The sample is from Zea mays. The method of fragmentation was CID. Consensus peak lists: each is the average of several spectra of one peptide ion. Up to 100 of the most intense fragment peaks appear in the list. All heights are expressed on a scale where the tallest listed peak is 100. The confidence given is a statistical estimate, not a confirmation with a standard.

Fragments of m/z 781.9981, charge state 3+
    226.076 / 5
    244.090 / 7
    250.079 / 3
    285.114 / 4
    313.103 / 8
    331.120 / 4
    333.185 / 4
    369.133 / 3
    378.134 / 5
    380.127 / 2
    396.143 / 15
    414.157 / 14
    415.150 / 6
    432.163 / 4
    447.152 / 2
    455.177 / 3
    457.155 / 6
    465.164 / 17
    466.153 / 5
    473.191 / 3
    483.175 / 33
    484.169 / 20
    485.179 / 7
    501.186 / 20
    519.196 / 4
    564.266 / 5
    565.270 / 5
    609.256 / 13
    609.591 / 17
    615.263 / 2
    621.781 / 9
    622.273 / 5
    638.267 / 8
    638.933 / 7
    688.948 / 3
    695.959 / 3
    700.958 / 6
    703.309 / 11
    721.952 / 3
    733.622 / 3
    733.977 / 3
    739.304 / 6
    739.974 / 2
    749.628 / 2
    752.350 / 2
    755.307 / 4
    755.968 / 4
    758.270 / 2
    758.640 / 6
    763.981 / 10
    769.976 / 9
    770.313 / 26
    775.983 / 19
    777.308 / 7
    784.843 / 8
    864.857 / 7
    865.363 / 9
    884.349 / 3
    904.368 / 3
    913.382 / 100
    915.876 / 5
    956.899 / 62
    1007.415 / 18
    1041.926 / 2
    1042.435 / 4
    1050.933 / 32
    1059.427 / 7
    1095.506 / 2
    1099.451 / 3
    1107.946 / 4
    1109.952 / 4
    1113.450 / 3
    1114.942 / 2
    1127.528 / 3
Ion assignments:
ion	m/z
y2 +WK	333.185
y4 +TM	565.270
y8	1127.528
y8^2	564.266
y9^2 +D	621.781
y10^2 +Y	703.309
y11^2 +Y	784.843
y12^2 +C(+57.02)	864.857
y13^2 +P	913.382
y14^2 +S	956.899
y15^2 +T	1007.415
y16^2 +S	1050.933
y16^3	700.958
y17^2 +N	1107.946
b2 +EN	244.090
b3 +S	331.120
b4 +T	432.163
b5 +S	519.196
y13-H2O^2	904.368
y16-H2O^2	1041.926
y16-NH3^2	1042.435
b2-H2O	226.076
b4-H2O	414.157
b5-H2O	501.186
b7-H2O	758.270
precursor-H2O^3	775.983
y9^2 isotope	622.273
y12^2 isotope	865.363
Assignment: ENSTSPC(+57.02)YYDGRYWTMWK (confidence 0.99)
Mods: carbamidomethylation on C7 | Monoisotopic mass: 2342.9725 Da | Protein's organism: Zea mays | Order not shown by the fragments: G11-W14, T15-M16, W17-K18